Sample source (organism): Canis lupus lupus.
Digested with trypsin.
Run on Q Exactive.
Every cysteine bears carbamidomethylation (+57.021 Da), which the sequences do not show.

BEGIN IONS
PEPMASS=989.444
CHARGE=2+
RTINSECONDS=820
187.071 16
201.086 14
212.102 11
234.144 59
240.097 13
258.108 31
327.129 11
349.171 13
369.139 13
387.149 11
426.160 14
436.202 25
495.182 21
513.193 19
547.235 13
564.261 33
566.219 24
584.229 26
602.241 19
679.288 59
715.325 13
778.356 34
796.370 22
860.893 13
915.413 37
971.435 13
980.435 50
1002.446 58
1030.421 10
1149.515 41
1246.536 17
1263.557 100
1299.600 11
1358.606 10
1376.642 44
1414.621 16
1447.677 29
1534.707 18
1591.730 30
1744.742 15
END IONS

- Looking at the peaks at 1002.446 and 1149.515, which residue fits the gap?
  They sit 147.069 apart, and that matches phenylalanine (F) (residue mass 147.068).

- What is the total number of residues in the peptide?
  19 residues in total.

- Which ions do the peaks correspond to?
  [(234.144, "y2 +SK"), (349.171, "y3 +D"), (436.202, "y4 +S"), (564.261, "y5 +Q"), (679.288, "y6 +D"), (778.356, "y7 +V"), (915.413, "y8 +H"), (1002.446, "y9 +S"), (1149.515, "y10 +F"), (1263.557, "y11 +N"), (1376.642, "y12 +I"), (1447.677, "y13 +A"), (1534.707, "y14 +S"), (1591.730, "y15 +G"), (796.370, "y15(2+)"), (860.893, "y16(2+) +E"), (187.071, "b2 +EG"), (258.108, "b3 +A"), (387.149, "b4 +E"), (602.241, "b7 +GSA"), (715.325, "b8 +I"), (1299.600, "b13"), (1414.621, "b14 +D"), (1744.742, "b17 +QSD"), (547.235, "y5-NH3"), (1246.536, "y11-NH3"), (240.097, "b3-H2O"), (369.139, "b4-H2O"), (426.160, "b5-H2O"), (513.193, "b6-H2O"), (584.229, "b7-H2O"), (980.435, "precursor-H2O(2+)"), (201.086, "internal AE")]

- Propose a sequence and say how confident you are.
  EGAEGSAINFSHVDQSDSK
Reliability: 0.99

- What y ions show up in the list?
  y2, y3, y4, y5, y6, y7, y8, y9, y10, y11, y12, y13, y14, y15 and y16.

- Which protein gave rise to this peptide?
  Plasma membrane ascorbate-dependent reductase CYBRD1 (CYBRD1, A0A8C0N0U4), residues 240 to 258.

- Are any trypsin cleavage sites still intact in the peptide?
  No site was missed.

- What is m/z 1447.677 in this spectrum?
  m/z 1447.677 represents y13, namely the last 13 residues (AINFSHVDQSDSK), charge 1+.